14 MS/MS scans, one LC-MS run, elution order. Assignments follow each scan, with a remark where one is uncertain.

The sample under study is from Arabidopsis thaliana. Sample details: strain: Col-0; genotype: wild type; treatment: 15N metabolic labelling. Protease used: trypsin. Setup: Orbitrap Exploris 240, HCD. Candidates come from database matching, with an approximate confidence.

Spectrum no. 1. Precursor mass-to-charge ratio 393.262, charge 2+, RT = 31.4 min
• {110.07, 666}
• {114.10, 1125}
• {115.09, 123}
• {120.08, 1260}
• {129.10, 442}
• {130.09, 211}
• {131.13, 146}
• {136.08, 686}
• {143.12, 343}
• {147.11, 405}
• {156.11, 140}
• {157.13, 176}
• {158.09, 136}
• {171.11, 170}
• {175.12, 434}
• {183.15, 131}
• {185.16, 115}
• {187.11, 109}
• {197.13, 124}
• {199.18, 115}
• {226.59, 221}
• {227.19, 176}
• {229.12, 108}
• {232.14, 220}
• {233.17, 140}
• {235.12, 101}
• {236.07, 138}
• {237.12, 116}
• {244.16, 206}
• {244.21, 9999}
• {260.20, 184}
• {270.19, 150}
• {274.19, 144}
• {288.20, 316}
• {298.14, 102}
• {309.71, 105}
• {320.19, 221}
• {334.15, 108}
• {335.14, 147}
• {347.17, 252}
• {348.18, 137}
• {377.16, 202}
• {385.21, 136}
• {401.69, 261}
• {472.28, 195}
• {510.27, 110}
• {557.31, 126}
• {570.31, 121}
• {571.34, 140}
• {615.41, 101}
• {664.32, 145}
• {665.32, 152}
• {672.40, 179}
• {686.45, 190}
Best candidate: VAELLIK (confidence 0.45); VAEILIK (confidence 0.45)
Annotation for the leading candidate: 129.10 [y1-H2O]; 130.09 [y1-NH3]; 143.12 [a2]; 147.11 [y1]; 171.11 [b2]; 260.20 [y2]; 615.41 [y5]; 686.45 [y6]

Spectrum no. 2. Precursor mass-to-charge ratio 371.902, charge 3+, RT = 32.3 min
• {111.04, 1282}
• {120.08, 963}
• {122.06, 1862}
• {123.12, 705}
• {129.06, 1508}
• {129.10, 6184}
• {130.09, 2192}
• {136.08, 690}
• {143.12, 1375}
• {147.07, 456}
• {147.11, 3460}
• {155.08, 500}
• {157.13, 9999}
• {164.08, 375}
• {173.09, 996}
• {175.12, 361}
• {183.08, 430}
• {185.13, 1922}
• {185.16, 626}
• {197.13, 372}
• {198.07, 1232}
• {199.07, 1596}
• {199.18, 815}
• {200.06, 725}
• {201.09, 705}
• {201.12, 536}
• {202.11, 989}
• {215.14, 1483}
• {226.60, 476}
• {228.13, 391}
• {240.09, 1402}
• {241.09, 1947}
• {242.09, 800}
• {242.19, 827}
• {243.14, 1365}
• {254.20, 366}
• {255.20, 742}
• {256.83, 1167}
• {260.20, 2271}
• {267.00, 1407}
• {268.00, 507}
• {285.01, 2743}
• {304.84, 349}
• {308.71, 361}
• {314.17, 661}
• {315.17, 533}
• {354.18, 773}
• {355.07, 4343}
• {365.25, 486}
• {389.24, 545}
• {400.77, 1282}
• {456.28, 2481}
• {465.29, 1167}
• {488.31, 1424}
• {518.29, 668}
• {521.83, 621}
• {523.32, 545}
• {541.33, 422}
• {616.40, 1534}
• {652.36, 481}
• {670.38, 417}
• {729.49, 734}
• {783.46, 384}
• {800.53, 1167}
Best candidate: ALEALKVELK (confidence 0.99)
PTMs: none
Matched intensity: 48%
Bonds covered: 9 of 9
Order not shown by the fragments: none
Annotation: 129.10 [y1-H2O]; 130.09 [y1-NH3]; 147.11 [y1]; 157.13 [a2]; 185.13 [b2]; 242.19 [y2-H2O]; 260.20 [y2]; 308.71 [y5²⁺]; 314.17 [b3]; 365.25 [y6²⁺]; 389.24 [y3]; 400.77 [y7²⁺]; 456.28 [y8-H2O²⁺]; 465.29 [y8²⁺]; 488.31 [y4]; 521.83 [y9²⁺]; 616.40 [y5]; 729.49 [y6]; 800.53 [y7]

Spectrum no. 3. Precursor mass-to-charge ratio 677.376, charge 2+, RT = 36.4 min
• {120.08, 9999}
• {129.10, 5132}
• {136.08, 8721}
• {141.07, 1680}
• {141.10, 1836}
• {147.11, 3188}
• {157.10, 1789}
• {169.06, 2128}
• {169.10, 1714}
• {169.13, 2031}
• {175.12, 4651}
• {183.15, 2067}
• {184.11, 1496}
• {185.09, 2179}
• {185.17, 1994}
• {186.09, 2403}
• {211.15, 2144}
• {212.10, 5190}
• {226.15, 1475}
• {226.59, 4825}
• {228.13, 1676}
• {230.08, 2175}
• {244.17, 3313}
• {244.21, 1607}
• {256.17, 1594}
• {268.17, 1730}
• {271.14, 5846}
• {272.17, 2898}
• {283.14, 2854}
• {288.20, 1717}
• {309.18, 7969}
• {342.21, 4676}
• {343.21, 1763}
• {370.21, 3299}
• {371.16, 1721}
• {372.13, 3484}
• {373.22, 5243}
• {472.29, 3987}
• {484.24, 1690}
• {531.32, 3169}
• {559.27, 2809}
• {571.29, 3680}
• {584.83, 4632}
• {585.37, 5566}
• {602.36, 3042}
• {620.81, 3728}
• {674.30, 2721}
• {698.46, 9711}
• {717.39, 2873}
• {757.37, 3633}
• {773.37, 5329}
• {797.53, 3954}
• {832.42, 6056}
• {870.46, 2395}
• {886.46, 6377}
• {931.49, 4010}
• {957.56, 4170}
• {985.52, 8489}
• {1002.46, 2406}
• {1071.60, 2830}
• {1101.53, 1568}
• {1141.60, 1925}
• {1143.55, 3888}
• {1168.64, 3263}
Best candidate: ANPNC[+57.0215]VLIVTPR (confidence 0.99)
PTMs: carbamidomethylation on C5
Matched intensity: 27%
Bonds covered: 10 of 11
Order not shown by the fragments: A1-N2
Annotation: 169.06 [b2-NH3]; 175.12 [y1]; 186.09 [b2]; 272.17 [y2]; 283.14 [b3]; 372.13 [internal PNC[+57.0215]]; 373.22 [y3]; 472.29 [y4]; 584.83 [y10²⁺]; 585.37 [y5]; 698.46 [y6]; 797.53 [y7]; 957.56 [y8]; 1071.60 [y9]; 1168.64 [y10]

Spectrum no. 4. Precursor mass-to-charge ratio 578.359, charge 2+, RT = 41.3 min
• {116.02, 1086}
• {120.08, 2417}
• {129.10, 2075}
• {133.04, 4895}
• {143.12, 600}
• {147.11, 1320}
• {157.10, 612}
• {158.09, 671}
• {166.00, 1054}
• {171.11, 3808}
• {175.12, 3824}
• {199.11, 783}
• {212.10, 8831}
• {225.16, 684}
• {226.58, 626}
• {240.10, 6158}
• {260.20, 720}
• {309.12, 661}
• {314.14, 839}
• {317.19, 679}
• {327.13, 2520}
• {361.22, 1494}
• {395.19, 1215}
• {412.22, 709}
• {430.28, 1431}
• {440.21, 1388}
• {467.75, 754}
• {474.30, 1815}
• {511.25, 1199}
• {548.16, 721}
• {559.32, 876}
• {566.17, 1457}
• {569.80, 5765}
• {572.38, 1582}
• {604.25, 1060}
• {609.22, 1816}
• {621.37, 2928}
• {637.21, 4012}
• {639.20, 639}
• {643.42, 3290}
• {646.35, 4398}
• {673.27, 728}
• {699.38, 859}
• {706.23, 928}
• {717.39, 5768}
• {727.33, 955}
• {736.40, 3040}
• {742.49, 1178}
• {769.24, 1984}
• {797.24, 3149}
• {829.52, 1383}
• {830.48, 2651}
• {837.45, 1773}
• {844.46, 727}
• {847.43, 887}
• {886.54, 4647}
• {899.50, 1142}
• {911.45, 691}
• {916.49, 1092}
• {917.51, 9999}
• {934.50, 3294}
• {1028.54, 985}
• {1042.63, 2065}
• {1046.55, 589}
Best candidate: IGVGSVAGAAIIK (confidence 0.99)
PTMs: none
Matched intensity: 17%
Bonds covered: 9 of 12
Order not shown by the fragments: G8-I11
Annotation: 129.10 [y1-H2O]; 143.12 [a2]; 147.11 [y1]; 171.11 [b2]; 260.20 [y2]; 572.38 [y6]; 643.42 [y7]; 742.49 [y8]; 829.52 [y9]; 886.54 [y10]; 1042.63 [y12]

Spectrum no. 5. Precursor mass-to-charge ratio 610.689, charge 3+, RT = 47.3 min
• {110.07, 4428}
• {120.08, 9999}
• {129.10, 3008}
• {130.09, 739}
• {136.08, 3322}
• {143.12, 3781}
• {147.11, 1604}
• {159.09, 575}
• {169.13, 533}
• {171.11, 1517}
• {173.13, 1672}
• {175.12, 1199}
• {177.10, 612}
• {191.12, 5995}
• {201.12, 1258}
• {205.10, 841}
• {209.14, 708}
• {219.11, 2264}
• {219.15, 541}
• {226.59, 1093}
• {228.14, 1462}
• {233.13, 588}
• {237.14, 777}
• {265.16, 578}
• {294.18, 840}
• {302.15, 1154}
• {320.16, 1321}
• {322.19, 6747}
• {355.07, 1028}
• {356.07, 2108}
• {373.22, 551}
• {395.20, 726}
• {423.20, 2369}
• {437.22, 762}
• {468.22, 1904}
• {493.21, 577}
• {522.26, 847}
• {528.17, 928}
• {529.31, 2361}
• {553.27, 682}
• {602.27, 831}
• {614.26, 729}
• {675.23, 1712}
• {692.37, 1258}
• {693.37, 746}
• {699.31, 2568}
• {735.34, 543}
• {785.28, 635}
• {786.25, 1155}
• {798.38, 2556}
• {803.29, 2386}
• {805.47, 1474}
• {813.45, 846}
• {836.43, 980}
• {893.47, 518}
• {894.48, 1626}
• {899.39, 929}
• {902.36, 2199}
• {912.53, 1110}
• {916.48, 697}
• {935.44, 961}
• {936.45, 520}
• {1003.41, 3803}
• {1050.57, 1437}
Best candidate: KLLNTENVILYPVSAR (confidence 0.90)
PTMs: none
Matched intensity: 12%
Bonds covered: 6 of 15
Order not shown by the fragments: K1-N7, P12-A15
Annotation: 136.08 [immonium Y]; 169.13 [b3-H2O²⁺]; 175.12 [y1]; 265.16 [y5²⁺]; 529.31 [y5]; 692.37 [y6]; 805.47 [y7]; 813.45 [b7]; 912.53 [b8]

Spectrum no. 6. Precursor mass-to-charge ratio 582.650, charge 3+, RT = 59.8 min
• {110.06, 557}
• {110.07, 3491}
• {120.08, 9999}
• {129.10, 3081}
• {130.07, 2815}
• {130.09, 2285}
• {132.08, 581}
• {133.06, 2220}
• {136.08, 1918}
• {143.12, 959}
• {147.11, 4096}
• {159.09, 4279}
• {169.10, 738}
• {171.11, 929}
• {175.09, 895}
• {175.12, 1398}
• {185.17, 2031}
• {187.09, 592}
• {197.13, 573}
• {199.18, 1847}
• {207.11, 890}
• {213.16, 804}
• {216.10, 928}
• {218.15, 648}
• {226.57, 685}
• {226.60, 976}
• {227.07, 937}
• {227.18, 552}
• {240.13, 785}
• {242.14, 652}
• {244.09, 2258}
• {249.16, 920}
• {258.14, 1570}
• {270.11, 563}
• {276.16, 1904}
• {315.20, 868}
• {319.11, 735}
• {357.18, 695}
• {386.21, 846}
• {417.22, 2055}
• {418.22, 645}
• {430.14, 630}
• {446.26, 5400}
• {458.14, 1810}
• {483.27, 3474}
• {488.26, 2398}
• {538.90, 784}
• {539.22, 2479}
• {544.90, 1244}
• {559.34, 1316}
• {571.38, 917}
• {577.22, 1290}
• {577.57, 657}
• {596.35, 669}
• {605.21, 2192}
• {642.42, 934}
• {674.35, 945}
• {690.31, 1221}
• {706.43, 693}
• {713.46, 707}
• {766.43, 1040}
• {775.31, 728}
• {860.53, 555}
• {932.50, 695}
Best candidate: NEILAESEFAAPTIIK (confidence 0.90)
PTMs: none
Matched intensity: 28%
Bonds covered: 7 of 15
Order not shown by the fragments: N1-E2, L4-E8, P12-I15
Annotation: 120.08 [immonium F]; 129.10 [y1-H2O]; 130.09 [y1-NH3]; 147.11 [y1]; 216.10 [a2]; 227.07 [b2-NH3]; 240.13 [internal AAP]; 244.09 [b2]; 357.18 [b3]; 571.38 [y5]; 642.42 [y6]; 713.46 [y7]; 860.53 [y8]

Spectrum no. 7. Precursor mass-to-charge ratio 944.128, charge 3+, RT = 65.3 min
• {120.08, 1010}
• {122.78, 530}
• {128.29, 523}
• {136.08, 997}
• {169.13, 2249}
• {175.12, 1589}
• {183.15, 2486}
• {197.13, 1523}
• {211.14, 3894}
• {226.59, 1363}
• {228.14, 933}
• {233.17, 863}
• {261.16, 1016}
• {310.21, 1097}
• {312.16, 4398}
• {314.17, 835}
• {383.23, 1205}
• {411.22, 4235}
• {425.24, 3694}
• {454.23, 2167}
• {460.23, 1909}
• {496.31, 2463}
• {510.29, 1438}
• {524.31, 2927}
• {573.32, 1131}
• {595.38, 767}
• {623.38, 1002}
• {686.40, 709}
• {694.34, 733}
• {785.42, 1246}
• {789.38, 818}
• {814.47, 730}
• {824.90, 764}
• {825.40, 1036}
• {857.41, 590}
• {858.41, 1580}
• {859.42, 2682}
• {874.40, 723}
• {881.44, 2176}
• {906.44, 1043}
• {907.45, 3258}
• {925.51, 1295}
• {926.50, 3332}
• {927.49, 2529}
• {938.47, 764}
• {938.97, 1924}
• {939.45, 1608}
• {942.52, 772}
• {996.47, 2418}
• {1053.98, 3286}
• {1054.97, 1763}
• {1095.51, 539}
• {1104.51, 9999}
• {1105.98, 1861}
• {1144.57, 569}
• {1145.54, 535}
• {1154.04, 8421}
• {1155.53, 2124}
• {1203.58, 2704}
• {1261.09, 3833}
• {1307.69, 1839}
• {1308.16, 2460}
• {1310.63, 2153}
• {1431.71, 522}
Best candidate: LPVDVVTDDDLAAAAAEAADGRPVYC[+57.0215]R (confidence 0.99)
PTMs: carbamidomethylation on C26
Matched intensity: 68%
Bonds covered: 15 of 26
Order not shown by the fragments: A13-D20, G21-R22, P23-C26
Annotation: 136.08 [immonium Y]; 169.13 [internal PV-CO]; 175.12 [y1]; 183.15 [a2]; 197.13 [internal PV]; 211.14 [b2]; 310.21 [b3]; 312.16 [internal PVD]; 314.17 [internal VDV]; 411.22 [internal PVDV]; 425.24 [b4]; 454.23 [y7²⁺]; 496.31 [a5]; 510.29 [internal PVDVV]; 524.31 [b5]; 595.38 [a6]; 623.38 [b6]; 694.34 [y5]; 789.38 [y15²⁺]; 824.90 [y16²⁺]; 825.40 [y16²⁺ isotope]; 881.44 [y17²⁺]; 906.44 [y26³⁺]; 907.45 [y7]; 938.47 [prec-NH3³⁺]; 938.97 [y18²⁺]; 996.47 [y19²⁺]; 1053.98 [y20²⁺]; 1095.51 [y21-H2O²⁺]; 1104.51 [y21²⁺]; 1154.04 [y22²⁺]; 1203.58 [y23²⁺]; 1261.09 [y24²⁺]; 1310.63 [y25²⁺]

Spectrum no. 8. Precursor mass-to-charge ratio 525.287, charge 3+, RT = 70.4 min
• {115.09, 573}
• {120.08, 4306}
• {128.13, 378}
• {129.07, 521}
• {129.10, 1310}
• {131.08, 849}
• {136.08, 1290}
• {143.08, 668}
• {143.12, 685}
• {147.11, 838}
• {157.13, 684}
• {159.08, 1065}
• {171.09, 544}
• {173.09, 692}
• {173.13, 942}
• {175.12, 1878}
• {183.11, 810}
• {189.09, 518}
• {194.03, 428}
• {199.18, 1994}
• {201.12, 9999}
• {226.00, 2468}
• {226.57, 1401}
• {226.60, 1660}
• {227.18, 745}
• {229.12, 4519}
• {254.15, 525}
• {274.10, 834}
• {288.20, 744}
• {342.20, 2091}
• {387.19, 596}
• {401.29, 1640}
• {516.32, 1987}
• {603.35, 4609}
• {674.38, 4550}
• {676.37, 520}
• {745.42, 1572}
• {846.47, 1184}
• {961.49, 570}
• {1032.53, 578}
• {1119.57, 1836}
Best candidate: DLILSADTAASDLIR (confidence 0.99)
PTMs: none
Matched intensity: 70%
Bonds covered: 13 of 14
Order not shown by the fragments: D1-L2
Annotation: 115.09 [internal AA-CO]; 131.08 [internal SA-CO]; 143.08 [internal AA]; 159.08 [internal SA]; 173.09 [internal TA]; 175.12 [y1]; 199.18 [internal LI-CO]; 201.12 [a2]; 227.18 [internal LI]; 229.12 [b2]; 274.10 [internal SAD]; 288.20 [y2]; 342.20 [b3]; 387.19 [internal LSAD]; 401.29 [y3]; 516.32 [y4]; 603.35 [y5]; 674.38 [y6]; 745.42 [y7]; 846.47 [y8]; 961.49 [y9]; 1032.53 [y10]; 1119.57 [y11]

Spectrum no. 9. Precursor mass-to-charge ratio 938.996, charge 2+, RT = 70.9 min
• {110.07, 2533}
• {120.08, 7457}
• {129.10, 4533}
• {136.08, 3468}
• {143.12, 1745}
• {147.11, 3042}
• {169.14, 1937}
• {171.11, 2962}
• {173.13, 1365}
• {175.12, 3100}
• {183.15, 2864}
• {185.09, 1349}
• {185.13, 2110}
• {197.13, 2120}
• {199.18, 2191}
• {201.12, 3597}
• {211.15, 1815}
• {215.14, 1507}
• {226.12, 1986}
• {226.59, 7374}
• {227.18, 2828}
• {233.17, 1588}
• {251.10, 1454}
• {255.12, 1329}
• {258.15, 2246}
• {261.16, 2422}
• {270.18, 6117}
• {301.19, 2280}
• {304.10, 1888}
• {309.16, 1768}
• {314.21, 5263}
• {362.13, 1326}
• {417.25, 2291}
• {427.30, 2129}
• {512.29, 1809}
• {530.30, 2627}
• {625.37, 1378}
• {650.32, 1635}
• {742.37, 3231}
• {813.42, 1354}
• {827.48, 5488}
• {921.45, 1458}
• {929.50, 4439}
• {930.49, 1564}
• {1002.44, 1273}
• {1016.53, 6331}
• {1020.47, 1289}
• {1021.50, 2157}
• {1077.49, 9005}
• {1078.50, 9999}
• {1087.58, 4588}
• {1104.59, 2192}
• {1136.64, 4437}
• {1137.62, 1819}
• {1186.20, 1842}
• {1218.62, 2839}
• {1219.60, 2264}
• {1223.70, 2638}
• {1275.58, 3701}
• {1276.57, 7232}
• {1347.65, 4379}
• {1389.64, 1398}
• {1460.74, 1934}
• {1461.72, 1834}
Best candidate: GLVFIEMASPEEAATALK (confidence 0.99)
PTMs: none
Matched intensity: 31%
Bonds covered: 9 of 17
Order not shown by the fragments: G1-L2, P10-L17
Annotation: 120.08 [immonium F]; 129.10 [y1-H2O]; 143.12 [a2]; 147.11 [y1]; 171.11 [b2]; 270.18 [b3]; 314.21 [y3-NH3]; 417.25 [b4]; 929.50 [y9]; 930.49 [prec-NH3²⁺]; 1016.53 [y10]; 1087.58 [y11]; 1218.62 [y12]; 1347.65 [y13]; 1460.74 [y14]

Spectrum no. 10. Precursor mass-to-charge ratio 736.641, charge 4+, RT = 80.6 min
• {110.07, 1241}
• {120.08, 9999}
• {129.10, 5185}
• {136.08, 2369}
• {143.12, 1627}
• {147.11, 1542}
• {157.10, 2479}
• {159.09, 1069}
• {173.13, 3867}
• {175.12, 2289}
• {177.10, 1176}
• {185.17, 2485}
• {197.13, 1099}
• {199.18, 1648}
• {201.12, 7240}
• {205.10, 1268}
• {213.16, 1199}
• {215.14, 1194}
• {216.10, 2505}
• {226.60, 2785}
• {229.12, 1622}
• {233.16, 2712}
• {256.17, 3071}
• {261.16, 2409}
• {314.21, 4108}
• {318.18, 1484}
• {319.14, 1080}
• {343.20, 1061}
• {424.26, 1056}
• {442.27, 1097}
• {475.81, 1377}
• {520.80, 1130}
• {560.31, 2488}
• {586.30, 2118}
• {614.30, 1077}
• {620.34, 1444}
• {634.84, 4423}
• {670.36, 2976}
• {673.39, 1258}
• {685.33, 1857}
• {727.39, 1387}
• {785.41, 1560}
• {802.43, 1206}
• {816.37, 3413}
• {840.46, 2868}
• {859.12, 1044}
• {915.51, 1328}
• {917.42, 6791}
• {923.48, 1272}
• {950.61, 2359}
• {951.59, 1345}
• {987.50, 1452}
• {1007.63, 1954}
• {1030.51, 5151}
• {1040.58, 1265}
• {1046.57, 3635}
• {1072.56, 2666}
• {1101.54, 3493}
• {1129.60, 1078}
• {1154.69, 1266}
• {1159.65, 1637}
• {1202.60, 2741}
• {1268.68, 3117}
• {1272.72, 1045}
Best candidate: SQFTELISGLGDQDLAPMSLGLSHSLAR (confidence 0.60)
Annotation: 110.07 [immonium H]; 120.08 [immonium F]; 175.12 [y1]; 216.10 [b2]; 314.21 [internal LIS]; 520.80 [y10²⁺]; 634.84 [y12²⁺]; 670.36 [y6]; 840.46 [y8]; 1040.58 [y10]; 1268.68 [y12]

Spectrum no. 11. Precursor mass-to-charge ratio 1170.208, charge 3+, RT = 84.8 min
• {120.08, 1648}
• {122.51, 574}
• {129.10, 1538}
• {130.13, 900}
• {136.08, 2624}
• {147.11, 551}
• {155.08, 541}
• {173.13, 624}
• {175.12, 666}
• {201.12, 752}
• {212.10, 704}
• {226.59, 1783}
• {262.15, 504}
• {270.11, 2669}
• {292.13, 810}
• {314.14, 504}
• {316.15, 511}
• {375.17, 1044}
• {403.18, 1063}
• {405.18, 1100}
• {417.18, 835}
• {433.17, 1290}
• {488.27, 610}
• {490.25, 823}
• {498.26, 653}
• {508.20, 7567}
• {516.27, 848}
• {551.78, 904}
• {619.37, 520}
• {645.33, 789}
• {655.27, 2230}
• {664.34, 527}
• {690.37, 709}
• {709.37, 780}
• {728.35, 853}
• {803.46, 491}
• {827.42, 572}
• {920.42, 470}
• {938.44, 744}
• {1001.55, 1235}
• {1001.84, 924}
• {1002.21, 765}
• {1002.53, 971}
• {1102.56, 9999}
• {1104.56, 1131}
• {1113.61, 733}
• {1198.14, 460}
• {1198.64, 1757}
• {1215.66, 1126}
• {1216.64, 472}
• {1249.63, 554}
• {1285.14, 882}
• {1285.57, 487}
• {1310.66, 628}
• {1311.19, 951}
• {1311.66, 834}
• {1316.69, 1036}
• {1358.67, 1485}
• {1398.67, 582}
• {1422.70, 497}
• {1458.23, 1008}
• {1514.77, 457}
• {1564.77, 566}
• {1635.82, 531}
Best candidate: TVSDIFSSGTGEFDETEVYQTIPSDLSIDVEK (confidence 0.90)
PTMs: none
Matched intensity: 40%
Bonds covered: 10 of 31
Order not shown by the fragments: T1-V2, S3-D4, F6-Q20, P23-D25, S27-I28, D29-E31
Annotation: 120.08 [immonium F]; 129.10 [y1-H2O]; 136.08 [immonium Y]; 147.11 [y1]; 173.13 [a2]; 201.12 [b2]; 316.15 [internal SDI]; 403.18 [b4]; 488.27 [a5]; 490.25 [y4]; 498.26 [b5-H2O]; 516.27 [b5]; 551.78 [y10²⁺]; 645.33 [b6-H2O]; 690.37 [y6]; 803.46 [y7]; 1102.56 [y10]; 1198.64 [y11-NH3]; 1215.66 [y11]; 1316.69 [y12]

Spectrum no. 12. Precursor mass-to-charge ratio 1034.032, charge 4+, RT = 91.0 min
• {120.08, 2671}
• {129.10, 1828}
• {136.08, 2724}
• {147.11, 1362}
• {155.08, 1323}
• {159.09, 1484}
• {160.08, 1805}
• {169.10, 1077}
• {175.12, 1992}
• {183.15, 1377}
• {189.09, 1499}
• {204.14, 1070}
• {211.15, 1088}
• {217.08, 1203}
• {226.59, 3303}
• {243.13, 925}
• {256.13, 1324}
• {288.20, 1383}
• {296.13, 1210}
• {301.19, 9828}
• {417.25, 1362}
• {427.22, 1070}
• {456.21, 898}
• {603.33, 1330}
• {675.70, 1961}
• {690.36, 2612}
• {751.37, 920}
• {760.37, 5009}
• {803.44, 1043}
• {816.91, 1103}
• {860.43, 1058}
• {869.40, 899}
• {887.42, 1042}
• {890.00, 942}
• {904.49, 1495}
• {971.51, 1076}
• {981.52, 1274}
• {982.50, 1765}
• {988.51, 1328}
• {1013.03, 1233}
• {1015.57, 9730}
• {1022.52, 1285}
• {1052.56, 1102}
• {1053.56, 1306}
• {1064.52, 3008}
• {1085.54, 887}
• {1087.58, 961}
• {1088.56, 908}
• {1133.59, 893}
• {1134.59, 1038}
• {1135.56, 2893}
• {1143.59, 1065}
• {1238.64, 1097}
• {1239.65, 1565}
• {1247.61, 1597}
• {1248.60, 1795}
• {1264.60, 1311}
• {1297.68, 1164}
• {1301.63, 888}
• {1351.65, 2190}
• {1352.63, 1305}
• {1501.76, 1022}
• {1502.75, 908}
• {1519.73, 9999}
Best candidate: DTPLTEETITEAIVKPAANYTIELPASEAC[+57.0215]TLSWELR (confidence 0.90)
PTMs: carbamidomethylation on C30
Matched intensity: 46%
Bonds covered: 16 of 36
Order not shown by the fragments: D1-T2, P3-L4, T5-A12, I13-E23, P25-A26
Annotation: 136.08 [immonium Y]; 159.09 [immonium W]; 169.10 [internal PA]; 175.12 [y1]; 183.15 [internal PL-CO]; 189.09 [a2]; 211.15 [internal PL]; 217.08 [b2]; 243.13 [internal IE]; 256.13 [internal PAS]; 288.20 [y2]; 296.13 [b3-H2O]; 417.25 [y3]; 427.22 [b4]; 456.21 [internal PASEA]; 603.33 [y4]; 690.36 [y5]; 751.37 [y13-H2O²⁺]; 760.37 [y13²⁺]; 803.44 [y6]; 816.91 [y14²⁺]; 869.40 [b8-H2O]; 904.49 [y7]; 1064.52 [y8]; 1135.56 [y9]; 1264.60 [y10]; 1301.63 [b12]; 1351.65 [y11]; 1519.73 [y13]

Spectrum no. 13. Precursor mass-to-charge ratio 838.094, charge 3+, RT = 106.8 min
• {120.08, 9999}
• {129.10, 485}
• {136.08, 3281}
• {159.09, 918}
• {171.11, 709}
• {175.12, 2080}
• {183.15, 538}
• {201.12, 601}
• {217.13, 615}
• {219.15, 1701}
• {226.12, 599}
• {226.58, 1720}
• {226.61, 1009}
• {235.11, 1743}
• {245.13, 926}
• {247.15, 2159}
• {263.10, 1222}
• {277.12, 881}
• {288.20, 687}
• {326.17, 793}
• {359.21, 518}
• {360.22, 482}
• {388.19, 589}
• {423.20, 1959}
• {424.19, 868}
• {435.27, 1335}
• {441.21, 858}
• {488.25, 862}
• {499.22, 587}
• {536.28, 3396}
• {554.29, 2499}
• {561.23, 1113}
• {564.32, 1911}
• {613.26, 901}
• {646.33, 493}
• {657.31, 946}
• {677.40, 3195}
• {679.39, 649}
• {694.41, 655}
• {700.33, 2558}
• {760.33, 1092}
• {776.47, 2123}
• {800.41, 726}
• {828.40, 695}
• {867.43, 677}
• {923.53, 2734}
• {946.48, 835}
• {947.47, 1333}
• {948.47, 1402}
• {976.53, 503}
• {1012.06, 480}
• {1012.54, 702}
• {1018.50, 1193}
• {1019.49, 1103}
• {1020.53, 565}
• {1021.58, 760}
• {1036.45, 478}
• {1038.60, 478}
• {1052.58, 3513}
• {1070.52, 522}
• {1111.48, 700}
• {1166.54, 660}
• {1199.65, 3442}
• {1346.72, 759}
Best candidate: NPQTIPTDGQNFFEFVLEFIR (confidence 0.99)
PTMs: none
Matched intensity: 56%
Bonds covered: 13 of 20
Order not shown by the fragments: N1-T4, P6-D8, G9-N11
Annotation: 120.08 [immonium F]; 175.12 [y1]; 219.15 [internal FV-CO]; 226.12 [internal PQ]; 247.15 [internal FV]; 277.12 [internal FE]; 288.20 [y2]; 423.20 [b4-H2O]; 435.27 [y3]; 441.21 [b4]; 499.22 [internal PTDGQ]; 536.28 [b5-H2O]; 554.29 [b5]; 564.32 [y4]; 613.26 [internal PTDGQN]; 677.40 [y5]; 776.47 [y6]; 867.43 [b8]; 923.53 [y7]; 1052.58 [y8]; 1166.54 [b11]; 1199.65 [y9]; 1346.72 [y10]

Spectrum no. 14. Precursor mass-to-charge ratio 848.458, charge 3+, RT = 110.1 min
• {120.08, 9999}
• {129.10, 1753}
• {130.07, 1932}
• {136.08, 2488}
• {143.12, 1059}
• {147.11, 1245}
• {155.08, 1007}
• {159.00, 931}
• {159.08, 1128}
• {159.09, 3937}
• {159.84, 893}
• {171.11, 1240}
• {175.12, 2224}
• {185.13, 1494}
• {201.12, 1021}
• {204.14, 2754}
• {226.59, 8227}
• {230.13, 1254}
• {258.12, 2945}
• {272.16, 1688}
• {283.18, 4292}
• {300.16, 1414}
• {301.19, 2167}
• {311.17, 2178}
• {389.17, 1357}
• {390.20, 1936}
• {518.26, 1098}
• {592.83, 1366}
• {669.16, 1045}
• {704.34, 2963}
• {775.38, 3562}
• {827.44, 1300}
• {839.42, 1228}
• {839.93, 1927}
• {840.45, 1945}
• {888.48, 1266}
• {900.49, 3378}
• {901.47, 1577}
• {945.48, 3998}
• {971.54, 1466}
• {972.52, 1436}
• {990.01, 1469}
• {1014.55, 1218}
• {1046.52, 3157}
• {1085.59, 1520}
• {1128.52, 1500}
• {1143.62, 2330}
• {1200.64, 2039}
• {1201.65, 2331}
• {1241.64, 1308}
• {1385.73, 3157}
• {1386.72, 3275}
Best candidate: WAMLGTLGAIAVEALTGIAWQDAGK (confidence 0.99)
PTMs: none
Matched intensity: 36%
Bonds covered: 13 of 24
Order not shown by the fragments: W1-A2, L4-A9, V12-L15, G17-I18, D22-A23
Annotation: 129.10 [y1-H2O]; 147.11 [y1]; 159.09 [immonium W]; 204.14 [y2]; 230.13 [a2]; 258.12 [b2]; 272.16 [internal LGT]; 300.16 [internal AVE]; 389.17 [b3]; 390.20 [y4]; 518.26 [y5]; 704.34 [y6]; 775.38 [y7]; 901.47 [b9]; 945.48 [y9]; 1014.55 [b10]; 1046.52 [y10]; 1085.59 [b11]; 1143.62 [y23²⁺]